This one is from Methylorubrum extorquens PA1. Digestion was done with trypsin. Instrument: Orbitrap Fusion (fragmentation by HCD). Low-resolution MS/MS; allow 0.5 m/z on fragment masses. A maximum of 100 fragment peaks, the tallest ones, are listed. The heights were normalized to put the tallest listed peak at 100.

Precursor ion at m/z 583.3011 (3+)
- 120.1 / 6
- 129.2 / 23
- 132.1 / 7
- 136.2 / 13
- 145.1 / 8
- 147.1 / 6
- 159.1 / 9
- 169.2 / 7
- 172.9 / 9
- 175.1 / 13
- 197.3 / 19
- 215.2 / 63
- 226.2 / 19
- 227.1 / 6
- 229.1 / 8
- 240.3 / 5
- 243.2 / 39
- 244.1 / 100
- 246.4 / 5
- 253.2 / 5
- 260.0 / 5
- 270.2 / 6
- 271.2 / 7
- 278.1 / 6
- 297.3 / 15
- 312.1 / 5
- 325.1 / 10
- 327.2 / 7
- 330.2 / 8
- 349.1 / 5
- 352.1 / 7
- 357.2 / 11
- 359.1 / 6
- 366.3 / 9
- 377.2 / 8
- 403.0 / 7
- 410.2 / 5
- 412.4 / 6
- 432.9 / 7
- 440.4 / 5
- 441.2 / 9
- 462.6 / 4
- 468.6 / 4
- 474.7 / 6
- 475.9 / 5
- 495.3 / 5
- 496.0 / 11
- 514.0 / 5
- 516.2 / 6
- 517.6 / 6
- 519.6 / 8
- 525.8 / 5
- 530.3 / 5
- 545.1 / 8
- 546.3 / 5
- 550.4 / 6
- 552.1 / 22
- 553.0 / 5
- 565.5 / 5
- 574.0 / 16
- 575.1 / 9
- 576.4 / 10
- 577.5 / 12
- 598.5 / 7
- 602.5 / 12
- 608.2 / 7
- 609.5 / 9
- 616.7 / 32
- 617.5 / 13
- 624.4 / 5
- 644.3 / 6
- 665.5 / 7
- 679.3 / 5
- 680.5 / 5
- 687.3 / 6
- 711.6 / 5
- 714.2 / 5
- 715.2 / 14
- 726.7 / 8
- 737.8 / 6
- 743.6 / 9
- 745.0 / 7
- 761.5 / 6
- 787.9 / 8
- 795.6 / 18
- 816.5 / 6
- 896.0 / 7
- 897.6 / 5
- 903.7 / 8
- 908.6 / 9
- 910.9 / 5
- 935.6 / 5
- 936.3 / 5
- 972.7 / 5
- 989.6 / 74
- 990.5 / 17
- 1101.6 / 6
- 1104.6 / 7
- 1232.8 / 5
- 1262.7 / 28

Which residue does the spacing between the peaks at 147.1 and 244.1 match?
Delta = 97.0; match: proline (P) (residue mass 97.1).

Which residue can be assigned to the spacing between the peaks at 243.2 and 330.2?
Subtraction gives 87.0, which matches the residue mass of serine (S) (87.0).

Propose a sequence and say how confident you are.
LESADPGGLIADHLDPK
Reliability: firm
Runners-up: -

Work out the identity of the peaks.
y2 = 244.1 | a2 = 215.2 | b2 = 243.2 | y12(2+) = 616.7 | y1-H2O = 129.2 | y2-H2O or b2-NH3 = 226.2 | y7 = 795.6 | parent-H2O(3+) = 577.5 | y5 = 609.5 | y8 = 908.6 | b3 = 330.2 | b5 = 516.2 | y1 = 147.1 | y12 = 1232.8

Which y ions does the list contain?
y1, y2, y5, y7, y8 and y12.

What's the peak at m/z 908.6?
mz=908.6; ion=y8; description=the last 8 residues (IADHLDPK), charge 1+

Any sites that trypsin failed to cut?
No, none.

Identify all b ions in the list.
b2, b3 and b5.